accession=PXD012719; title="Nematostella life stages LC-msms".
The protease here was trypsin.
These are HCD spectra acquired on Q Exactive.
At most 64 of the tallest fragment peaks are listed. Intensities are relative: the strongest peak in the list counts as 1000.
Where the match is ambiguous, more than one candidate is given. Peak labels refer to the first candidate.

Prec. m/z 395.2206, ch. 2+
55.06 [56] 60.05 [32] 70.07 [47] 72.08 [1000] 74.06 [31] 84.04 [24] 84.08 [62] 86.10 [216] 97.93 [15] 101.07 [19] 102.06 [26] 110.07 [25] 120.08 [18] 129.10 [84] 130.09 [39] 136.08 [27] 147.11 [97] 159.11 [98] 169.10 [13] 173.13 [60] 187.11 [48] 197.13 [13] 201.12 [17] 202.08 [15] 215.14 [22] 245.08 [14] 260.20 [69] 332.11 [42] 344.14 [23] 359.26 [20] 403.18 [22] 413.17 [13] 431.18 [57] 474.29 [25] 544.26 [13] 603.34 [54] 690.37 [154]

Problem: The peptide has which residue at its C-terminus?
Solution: Lysine, K.

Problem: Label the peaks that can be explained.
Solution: 147.11 -> y1 +K | 260.20 -> y2 +I | 359.26 -> y3 +V | 474.29 -> y4 +D | 603.34 -> y5 +E | 690.37 -> y6 +S | 187.11 -> b2 +VS | 431.18 -> b4 +ED | 129.10 -> y1-H2O | 130.09 -> y1-NH3 | 169.10 -> b2-H2O | 413.17 -> b4-H2O | 159.11 -> a2 | 403.18 -> a4 | 245.08 -> internal ED | 332.11 -> internal SED | 344.14 -> internal EDV | 60.05 -> Imm-S | 72.08 -> Imm-V | 84.04 -> Imm-E-H2O | 84.08 -> Imm-K-NH3 | 86.10 -> Imm-L/I | 102.06 -> Imm-E

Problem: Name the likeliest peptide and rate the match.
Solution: VSEDVIK
Confidence: 99%

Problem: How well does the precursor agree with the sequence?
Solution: By calculation the m/z is 395.2213, which means an error of -1.7 ppm.

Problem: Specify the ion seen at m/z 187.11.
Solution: Ion: b2. m/z: 187.11. Corresponds to the first 2 residues (VS), charge 1+.

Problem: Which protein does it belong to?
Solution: D-3-phosphoglycerate dehydrogenase (NEMVEDRAFT_v1g170150, A7SFV8), residues 59 to 65.